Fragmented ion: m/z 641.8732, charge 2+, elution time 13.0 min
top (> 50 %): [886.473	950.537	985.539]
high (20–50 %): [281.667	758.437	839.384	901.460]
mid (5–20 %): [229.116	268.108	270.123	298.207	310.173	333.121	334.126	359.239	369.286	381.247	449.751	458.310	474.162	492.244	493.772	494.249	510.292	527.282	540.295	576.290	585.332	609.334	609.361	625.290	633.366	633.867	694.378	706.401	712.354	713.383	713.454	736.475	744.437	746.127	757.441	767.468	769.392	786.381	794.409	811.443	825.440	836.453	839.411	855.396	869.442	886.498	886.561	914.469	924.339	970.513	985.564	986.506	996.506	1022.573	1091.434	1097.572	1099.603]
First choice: no confident match
Precursor neutral mass: 1281.732 Da

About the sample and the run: The sample was digested using trypsin. Spectra were acquired by CID fragmentation; the instrument was timsTOF Pro.